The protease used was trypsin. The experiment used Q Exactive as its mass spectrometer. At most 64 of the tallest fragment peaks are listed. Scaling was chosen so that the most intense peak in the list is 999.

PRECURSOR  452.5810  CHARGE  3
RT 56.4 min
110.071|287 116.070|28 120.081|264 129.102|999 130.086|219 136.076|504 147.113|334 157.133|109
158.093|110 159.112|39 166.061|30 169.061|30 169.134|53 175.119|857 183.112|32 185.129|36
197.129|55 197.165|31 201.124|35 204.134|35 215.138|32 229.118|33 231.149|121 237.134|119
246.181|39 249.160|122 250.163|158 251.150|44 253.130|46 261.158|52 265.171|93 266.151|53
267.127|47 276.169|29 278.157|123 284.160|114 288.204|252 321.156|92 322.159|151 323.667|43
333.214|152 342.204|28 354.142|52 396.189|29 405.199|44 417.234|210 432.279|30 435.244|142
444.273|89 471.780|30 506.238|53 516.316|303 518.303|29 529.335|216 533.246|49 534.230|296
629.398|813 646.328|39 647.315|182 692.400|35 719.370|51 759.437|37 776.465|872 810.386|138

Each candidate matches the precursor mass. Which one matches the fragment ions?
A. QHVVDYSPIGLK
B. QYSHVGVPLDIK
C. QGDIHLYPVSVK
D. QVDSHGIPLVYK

C; QGDIHLYPVSVK. The b and y ion matches total 2 for A, 1 for B, 8 for C and 1 for D.

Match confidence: 99%
Fragment annotation:
129.10,y1-H2O
136.08,imm Y
147.11,y1
534.23,b5-NH3
110.07,imm H
130.09,y1-NH3
529.34,y5
647.32,b6-NH3
333.21,y3
810.39,b7-NH3
284.16,int. PVS
158.09,a2
265.17,y5++
266.15,int. PVS-H2O
533.25,b5-H2O
267.13,b5-H2O++
405.20,b7-H2O++
323.67,b6-H2O++
646.33,b6-H2O
246.18,y2
692.40,y6
432.28,y4
169.06,b2-NH3
471.78,y8++
396.19,b4-H2O